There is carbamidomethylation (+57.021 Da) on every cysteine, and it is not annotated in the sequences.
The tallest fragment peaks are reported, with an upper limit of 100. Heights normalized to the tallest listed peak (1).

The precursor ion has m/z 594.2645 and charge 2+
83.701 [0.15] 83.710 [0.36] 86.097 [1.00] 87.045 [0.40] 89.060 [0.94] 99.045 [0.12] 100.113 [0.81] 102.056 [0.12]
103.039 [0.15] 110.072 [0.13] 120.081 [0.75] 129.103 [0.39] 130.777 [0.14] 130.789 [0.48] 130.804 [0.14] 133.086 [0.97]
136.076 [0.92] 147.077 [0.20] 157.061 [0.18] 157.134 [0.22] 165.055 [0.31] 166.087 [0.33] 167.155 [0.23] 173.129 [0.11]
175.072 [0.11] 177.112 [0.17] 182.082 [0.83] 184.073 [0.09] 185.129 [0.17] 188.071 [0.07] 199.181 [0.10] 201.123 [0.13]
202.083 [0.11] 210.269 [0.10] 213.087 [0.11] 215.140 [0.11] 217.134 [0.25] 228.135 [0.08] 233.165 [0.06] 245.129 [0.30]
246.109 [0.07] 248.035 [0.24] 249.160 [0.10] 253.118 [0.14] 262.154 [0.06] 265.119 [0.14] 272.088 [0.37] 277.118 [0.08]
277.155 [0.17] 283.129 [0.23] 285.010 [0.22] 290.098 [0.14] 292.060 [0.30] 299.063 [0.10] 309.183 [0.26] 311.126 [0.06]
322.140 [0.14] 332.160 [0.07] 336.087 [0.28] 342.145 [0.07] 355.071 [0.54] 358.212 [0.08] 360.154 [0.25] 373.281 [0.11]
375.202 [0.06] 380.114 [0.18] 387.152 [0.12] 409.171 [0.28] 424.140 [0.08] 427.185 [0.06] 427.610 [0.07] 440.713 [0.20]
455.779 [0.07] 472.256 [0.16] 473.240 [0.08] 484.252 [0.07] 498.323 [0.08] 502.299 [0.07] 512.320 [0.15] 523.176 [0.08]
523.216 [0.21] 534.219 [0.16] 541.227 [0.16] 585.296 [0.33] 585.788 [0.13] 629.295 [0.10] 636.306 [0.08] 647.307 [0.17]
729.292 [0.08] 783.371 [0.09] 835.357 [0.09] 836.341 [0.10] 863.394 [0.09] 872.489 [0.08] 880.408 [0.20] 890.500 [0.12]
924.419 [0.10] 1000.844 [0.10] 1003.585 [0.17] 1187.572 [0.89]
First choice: SSDPFLNSGTY (very high, 99%)
Modifications: none | Calculated mass: 1186.5142 Da | Mass error: +0.2 ppm | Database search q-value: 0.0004 | Protein match: Transcriptional coactivator YAP1 (YAP1, P46937) | Protein positions: 381-391
Fragment annotation:
182.082  y1
283.129  y2
427.185  y4
541.227  y5
175.072  b2
290.098  b3
387.152  b4
534.219  b5
647.307  b6
265.119  y2-H2O
322.140  y3-H2O
409.171  y4-H2O
523.216  y5-H2O
636.306  y6-H2O
783.371  y7-H2O
157.061  b2-H2O
272.088  b3-H2O
629.295  b6-H2O
147.077  a2
246.109  internal-SGT
358.212  internal-PFL
360.154  internal-DPF
375.202  internal-FLN
472.256  internal-PFLN
473.240  internal-DPFL
86.097  immonium L/I
120.081  immonium F
136.076  immonium Y

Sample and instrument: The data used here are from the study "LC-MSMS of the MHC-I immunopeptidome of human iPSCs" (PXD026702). The origin of the sample is Homo sapiens. Sample conditions: strain: Fibro-iPSC; material: cells; treatment: interferon gamma; dose: 40 ng/mL; time: 72 hours; extract: MHC class I immunoprecipitation (W6/32). Enzyme: none (no digestion step). MS/MS acquired on Q Exactive HF.